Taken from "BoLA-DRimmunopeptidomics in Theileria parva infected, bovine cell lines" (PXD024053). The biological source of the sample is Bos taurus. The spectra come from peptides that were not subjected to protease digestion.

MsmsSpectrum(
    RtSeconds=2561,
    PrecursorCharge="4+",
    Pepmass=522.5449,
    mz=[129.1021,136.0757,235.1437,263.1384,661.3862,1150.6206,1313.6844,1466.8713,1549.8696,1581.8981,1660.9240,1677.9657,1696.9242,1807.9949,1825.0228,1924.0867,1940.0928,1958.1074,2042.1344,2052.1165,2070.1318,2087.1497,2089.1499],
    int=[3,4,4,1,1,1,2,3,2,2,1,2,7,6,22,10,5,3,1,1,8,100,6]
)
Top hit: YVKDDIFRIYIKEKKE, probability 99%
Modifications: none; Molecular formula: C98H155N23O27; Calculated mass: 2086.1463 Da; Precursor mass error: +2.0 ppm; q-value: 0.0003
Matched peaks: prec = 2087.1497, y14 = 1825.0228, y15 = 1924.0867, y13 = 1696.9242, y14-NH3 = 1807.9949, b15 = 1940.0928, a2 = 235.1437, immonium Y = 136.0757, y11 = 1466.8713, b10 = 1313.6844, y12 = 1581.8981, y5 = 661.3862, b2 = 263.1384, b9 = 1150.6206